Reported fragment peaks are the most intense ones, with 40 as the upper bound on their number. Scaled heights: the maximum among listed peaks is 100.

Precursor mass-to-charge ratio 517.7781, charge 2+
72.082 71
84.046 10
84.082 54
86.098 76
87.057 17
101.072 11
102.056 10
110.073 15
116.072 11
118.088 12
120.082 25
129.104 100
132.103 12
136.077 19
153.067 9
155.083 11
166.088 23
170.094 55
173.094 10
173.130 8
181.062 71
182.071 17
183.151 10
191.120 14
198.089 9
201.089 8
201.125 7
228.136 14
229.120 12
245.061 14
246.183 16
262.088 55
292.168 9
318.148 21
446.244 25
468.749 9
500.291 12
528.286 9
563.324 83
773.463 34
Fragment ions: 118.088 y1; 246.183 y2; 563.324 y5; 773.463 y7; 262.088 b2; 198.089 b2-CH4SO; 245.061 b2-NH3; 87.057 a1; 318.148 int. PGY; 446.244 int. PGYK; 528.286 int. PLPGY; 72.082 imm V; 84.082 imm K-NH3; 86.098 imm L/I; 136.077 imm Y
Leading candidate: NM(ox)PLPGYKV
P(correct): 0.99
Monoisotopic mass: 1033.5267 Da; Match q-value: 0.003; Source protein: Plastin-3 (PLS3, P13797); Residues: 45-53; Organism: Homo sapiens

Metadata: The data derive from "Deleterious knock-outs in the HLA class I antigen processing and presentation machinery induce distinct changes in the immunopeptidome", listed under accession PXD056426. The material is from Homo sapiens. Sample details: strain: HAP1; material: cultured cells; extract: HLA class I immunopeptides (W6/32 immunoprecipitation). There was no protease digestion in this experiment. Instrument: Q Exactive HF; fragmentation: HCD.